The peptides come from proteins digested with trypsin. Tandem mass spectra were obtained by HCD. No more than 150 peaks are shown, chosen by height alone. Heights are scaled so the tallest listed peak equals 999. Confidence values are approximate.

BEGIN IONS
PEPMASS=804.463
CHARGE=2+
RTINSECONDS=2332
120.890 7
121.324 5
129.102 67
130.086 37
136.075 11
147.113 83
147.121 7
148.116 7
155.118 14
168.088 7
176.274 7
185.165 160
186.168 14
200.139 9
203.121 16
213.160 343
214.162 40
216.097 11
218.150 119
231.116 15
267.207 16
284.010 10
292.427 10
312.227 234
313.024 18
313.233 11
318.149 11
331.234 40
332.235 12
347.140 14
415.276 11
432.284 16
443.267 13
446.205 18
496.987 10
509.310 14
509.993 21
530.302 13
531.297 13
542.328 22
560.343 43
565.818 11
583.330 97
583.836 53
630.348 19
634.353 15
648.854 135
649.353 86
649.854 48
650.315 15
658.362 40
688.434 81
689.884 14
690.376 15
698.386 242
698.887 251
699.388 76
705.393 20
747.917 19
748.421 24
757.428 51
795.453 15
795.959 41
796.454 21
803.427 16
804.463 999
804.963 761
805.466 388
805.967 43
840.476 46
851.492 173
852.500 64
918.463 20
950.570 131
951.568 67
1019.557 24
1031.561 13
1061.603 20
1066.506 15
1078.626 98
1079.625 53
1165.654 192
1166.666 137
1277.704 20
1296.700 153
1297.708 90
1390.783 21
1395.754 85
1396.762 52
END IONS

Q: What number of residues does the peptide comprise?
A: Residues: 14.

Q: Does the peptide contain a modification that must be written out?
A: No.

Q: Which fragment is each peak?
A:
mz,ion
147.11,y1
218.15,y2
331.23,y3
432.28,y4
560.34,y5
688.43,y6
851.49,y7
950.57,y8
1078.63,y9
1165.65,y10
583.33,y10^2
1296.70,y11
648.85,y11^2
1395.75,y12
698.39,y12^2
747.92,y13^2
213.16,b2
312.23,b3
443.27,b4
530.30,b5
658.36,b6
757.43,b7
1277.70,b11
1390.78,b12
129.10,y1-H2O
130.09,y1-NH3
200.14,y2-H2O
542.33,y5-H2O
1061.60,y9-NH3
531.30,y9-NH3^2
689.88,y12-NH3^2
1031.56,b9-NH3
630.35,b11-H2O^2
185.17,a2
415.28,a4
795.45,precursor-H2O^2
795.96,precursor-NH3^2
804.46,precursor^2
203.12,int VM-CO
216.10,int SQ
231.12,int VM
318.15,int VMS
347.14,int MSQ
446.21,int VMSQ
136.08,imm Y
148.12,y1 iso1
186.17,a2 iso1
214.16,b2 iso1
313.23,b3 iso1
332.24,y3 iso1
583.84,y10^2 iso1
649.35,y11^2 iso1
649.85,y11^2 iso2
698.89,y12^2 iso1
699.39,y12^2 iso2
748.42,y13^2 iso1
796.45,precursor-NH3^2 iso1
804.96,precursor^2 iso1
805.47,precursor^2 iso2
805.97,precursor^2 iso3
852.50,y7 iso1
951.57,y8 iso1
1079.63,y9 iso1
1166.67,y10 iso1
1297.71,y11 iso1
1396.76,y12 iso1

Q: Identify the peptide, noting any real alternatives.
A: LVVMSQVYKQTLAK
How sure: 0.99

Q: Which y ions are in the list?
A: y1, y2, y3, y4, y5, y6, y7, y8, y9, y10, y11, y12 and y13.